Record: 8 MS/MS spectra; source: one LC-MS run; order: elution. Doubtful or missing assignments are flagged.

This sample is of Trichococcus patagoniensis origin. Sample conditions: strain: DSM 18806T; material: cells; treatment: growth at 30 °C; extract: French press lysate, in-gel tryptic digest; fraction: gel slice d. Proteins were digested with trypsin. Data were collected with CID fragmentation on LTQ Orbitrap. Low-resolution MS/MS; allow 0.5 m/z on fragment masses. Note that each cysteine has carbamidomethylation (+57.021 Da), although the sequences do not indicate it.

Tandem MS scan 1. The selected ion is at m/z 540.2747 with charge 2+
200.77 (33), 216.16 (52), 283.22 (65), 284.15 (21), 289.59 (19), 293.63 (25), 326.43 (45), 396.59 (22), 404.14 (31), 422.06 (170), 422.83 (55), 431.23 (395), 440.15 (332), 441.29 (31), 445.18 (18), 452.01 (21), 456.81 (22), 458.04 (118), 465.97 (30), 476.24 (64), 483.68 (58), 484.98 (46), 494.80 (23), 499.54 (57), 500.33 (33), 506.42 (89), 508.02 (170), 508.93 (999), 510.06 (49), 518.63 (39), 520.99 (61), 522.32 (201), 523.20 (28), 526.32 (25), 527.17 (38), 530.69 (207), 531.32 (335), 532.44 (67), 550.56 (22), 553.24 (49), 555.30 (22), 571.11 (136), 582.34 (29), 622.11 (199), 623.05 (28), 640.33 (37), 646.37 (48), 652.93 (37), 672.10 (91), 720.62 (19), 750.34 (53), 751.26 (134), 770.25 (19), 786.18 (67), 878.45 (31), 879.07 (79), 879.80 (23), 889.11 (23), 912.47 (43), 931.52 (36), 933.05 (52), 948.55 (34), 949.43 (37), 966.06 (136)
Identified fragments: [(422.06, "y3+ +QM(ox)K"), (508.93, "y4+ +S"), (622.11, "y5+ +L"), (751.26, "y6+ +Q(deam)"), (440.15, "y7++ +Q"), (966.06, "y8+ +S"), (458.04, "b4+"), (571.11, "b5+ +L"), (786.18, "b7+ +SQ"), (431.23, "y7-H2O++"), (531.32, "precursor-H2O++"), (510.06, "y4+ iso1"), (623.05, "y5+ iso1")]
Assignment: ISQQ(deam)LSQM(ox)K (toss-up, 50%) or ISQ(deam)QLSQM(ox)K (toss-up, 45%)
The site of the modification is ambiguous.

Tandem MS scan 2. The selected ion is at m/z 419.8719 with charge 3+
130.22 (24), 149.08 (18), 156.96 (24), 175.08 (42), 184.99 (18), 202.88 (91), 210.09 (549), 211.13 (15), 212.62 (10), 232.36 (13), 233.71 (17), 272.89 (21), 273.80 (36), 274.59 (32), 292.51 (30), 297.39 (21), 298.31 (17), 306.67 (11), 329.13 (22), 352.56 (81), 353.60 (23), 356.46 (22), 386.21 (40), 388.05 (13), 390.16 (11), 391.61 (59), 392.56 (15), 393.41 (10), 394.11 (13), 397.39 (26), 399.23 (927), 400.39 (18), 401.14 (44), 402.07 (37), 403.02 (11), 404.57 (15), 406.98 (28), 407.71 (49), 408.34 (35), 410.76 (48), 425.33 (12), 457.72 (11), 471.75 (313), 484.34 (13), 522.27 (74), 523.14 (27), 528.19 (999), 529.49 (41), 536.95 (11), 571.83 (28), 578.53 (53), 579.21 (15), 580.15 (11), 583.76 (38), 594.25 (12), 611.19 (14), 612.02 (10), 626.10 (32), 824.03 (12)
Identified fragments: [(356.46, "y6++"), (391.61, "y7++ +A"), (471.75, "y8++ +C"), (528.19, "y9++ +I"), (352.56, "y9+++"), (202.88, "b2+ +TT"), (329.13, "y3-H2O+")]
Assignment: TTICAVQHN(deam)GR (very likely, 95%)
Formula: C50H84N18O18S
Theoretical neutral mass: 1256.5932 Da
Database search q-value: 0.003

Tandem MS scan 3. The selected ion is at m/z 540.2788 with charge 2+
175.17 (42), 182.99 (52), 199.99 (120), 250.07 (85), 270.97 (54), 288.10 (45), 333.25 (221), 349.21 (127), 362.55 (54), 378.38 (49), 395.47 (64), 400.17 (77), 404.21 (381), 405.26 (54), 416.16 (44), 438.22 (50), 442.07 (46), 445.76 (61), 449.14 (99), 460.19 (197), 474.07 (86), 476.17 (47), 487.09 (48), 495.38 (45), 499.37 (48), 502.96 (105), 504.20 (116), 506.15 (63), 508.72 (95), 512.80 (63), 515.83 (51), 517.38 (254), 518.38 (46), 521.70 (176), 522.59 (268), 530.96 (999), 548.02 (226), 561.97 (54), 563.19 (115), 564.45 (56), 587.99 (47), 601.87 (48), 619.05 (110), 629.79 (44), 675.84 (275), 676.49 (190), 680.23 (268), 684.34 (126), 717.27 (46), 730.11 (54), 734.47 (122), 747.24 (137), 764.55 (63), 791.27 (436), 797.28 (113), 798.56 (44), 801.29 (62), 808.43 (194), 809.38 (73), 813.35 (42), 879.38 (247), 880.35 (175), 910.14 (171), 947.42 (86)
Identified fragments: [(175.17, "y1+ +R"), (333.25, "y3+ +TG"), (404.21, "y4+ +A"), (517.38, "y5+ +I"), (680.23, "y6+ +Y"), (199.99, "b2+ +AQ"), (270.97, "b3+ +A"), (400.17, "b4+ +Q(deam)"), (563.19, "b5+ +Y"), (747.24, "b7+ +IA"), (499.37, "y5-H2O+"), (182.99, "b2-NH3+"), (530.96, "precursor-H2O++"), (518.38, "y5+ iso1")]
Assignment: AQAQ(deam)YIATGR (very likely, 95%)
Formula: C46H74N14O16
Theoretical neutral mass: 1078.5407 Da
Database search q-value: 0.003

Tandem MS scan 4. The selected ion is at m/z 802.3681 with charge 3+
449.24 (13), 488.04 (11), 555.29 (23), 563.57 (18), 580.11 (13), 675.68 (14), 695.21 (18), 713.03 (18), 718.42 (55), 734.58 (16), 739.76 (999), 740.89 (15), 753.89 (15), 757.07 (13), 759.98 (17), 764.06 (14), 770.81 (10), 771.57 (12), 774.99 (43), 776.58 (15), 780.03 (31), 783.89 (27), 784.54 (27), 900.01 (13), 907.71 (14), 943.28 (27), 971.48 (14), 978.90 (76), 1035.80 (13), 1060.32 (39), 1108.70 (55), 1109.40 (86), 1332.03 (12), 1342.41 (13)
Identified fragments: [(943.28, "y18++"), (1060.32, "y20++ +YA"), (739.76, "b15++ or y21+++"), (1109.40, "y21++ or y10-NH3+")]
Assignment: STPYAAQM(ox)AAEAAAKVSM(diox)ENGMK (toss-up, 60%) or STPYAAQM(ox)AAEAAAKVSMENGM(diox)K (long shot, 20%)
The site of the modification is ambiguous.

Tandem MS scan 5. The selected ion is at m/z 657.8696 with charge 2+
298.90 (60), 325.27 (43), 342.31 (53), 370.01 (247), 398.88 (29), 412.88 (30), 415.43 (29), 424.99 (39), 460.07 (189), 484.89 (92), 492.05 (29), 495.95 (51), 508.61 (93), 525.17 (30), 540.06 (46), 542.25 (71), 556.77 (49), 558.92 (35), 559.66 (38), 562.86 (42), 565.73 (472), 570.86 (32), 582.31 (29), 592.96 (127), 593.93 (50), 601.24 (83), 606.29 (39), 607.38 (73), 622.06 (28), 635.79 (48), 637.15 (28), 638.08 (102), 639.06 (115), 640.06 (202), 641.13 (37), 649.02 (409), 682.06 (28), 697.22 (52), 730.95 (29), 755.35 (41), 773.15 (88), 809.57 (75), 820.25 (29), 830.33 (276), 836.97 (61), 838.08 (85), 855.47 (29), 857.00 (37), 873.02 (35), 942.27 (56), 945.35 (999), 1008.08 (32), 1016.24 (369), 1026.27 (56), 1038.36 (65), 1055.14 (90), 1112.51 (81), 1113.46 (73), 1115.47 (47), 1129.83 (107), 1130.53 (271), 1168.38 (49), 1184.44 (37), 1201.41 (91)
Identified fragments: [(460.07, "y4+"), (773.15, "y7+ +LTV"), (830.33, "y8+ +G"), (945.35, "y9+ +N(deam)"), (1016.24, "y10+ +A"), (508.61, "y10++"), (1130.53, "y11+ +N"), (565.73, "y11++"), (1201.41, "y12+ +A"), (601.24, "y12++"), (298.90, "b3+ +IAN"), (370.01, "b4+ +A"), (484.89, "b5+ +N(deam)"), (1055.14, "b11+"), (1168.38, "b12+ +L"), (755.35, "y7-H2O+"), (1112.51, "y11-H2O+"), (1184.44, "y12-NH3+"), (525.17, "b6-NH3+"), (637.15, "b7-H2O+"), (638.08, "b7-NH3+"), (838.08, "b9-NH3+"), (1038.36, "b11-NH3+"), (649.02, "precursor-H2O++")]
Assignment: IANAN(deam)GLTVAELK (near certain, 99%)
Formula: C57H99N15O20
Theoretical neutral mass: 1313.7191 Da
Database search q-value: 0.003

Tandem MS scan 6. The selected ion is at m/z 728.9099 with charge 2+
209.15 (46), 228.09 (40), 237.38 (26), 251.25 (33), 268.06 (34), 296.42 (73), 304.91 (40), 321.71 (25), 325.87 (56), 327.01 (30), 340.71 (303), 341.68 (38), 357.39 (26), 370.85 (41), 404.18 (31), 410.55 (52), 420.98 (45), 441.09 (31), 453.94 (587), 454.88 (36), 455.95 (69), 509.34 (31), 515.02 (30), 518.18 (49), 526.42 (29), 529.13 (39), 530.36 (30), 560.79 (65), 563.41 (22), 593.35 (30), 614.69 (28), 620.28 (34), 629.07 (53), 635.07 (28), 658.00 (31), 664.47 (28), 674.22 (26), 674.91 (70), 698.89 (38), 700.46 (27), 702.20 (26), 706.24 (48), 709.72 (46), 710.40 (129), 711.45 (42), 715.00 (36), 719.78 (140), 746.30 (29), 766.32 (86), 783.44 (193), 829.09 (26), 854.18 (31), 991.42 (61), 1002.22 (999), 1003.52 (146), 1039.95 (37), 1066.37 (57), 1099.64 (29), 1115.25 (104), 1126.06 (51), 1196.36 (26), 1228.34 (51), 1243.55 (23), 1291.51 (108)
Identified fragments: no ion series assigned
Assignment: no confident match

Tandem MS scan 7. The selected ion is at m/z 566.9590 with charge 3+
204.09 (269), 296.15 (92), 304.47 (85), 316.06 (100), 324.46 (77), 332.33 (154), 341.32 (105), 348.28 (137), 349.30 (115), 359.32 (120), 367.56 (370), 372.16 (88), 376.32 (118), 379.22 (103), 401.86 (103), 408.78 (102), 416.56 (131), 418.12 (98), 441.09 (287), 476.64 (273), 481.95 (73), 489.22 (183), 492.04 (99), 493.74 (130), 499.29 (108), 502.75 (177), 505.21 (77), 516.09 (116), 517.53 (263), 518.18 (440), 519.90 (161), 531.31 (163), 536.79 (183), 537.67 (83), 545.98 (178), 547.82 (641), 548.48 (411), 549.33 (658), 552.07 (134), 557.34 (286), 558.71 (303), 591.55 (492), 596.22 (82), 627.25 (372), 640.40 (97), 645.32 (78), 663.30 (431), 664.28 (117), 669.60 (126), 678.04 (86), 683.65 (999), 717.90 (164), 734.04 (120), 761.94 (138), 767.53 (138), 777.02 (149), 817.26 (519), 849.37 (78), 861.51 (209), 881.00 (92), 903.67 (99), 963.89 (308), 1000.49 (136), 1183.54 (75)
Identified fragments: [(204.09, "y2+ +GK"), (516.09, "y5+ +AIQ"), (663.30, "y6+ +M(ox)"), (367.56, "y7++ +A"), (441.09, "y8++ +F"), (817.26, "b7+"), (518.18, "b9++ +FA"), (591.55, "b10++ +M(ox)"), (627.25, "b11++ +A"), (683.65, "b12++ +I"), (499.29, "y5-NH3+"), (645.32, "y6-H2O+"), (767.53, "b14-H2O++"), (332.33, "y6++ or y3+"), (664.28, "y6+ iso1")]
Assignment: IPEQSYVFAM(ox)AIQGK isolated at M+1 (near certain, 99%)
Formula: C77H120N18O23S
Theoretical neutral mass: 1696.8494 Da
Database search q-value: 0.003

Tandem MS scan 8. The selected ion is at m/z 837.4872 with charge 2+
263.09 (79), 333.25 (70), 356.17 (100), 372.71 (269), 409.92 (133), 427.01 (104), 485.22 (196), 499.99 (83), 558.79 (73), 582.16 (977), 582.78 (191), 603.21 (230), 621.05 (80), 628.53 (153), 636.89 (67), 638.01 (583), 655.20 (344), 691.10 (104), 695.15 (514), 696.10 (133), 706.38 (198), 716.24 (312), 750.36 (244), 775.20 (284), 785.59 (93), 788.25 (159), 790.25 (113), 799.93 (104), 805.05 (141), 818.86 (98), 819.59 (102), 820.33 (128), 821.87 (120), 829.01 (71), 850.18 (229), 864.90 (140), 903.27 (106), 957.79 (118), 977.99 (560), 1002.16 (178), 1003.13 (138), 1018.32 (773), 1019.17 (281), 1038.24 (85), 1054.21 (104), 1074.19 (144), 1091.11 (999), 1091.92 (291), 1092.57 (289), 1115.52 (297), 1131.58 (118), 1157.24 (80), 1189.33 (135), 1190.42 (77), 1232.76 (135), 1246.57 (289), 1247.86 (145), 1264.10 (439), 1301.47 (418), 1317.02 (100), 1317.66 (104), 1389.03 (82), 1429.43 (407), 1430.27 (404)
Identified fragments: [(485.22, "y5+"), (582.16, "y6+ +P"), (1018.32, "y10+"), (1246.57, "y13+ +GGN"), (1317.66, "y14+ +A"), (356.17, "b4+"), (427.01, "b5+ +A"), (655.20, "b8+ +GGN"), (1301.47, "b14+"), (790.25, "y8-H2O+"), (1115.52, "y11-NH3+"), (409.92, "b5-NH3+"), (638.01, "b8-NH3+"), (695.15, "y7+ or y15++"), (1019.17, "y10+ iso1")]
Assignment: GVQAAGGNPLIIPIGAPK isolated at M+1 (very likely, 90%)
Formula: C76H129N21O21
Theoretical neutral mass: 1671.9672 Da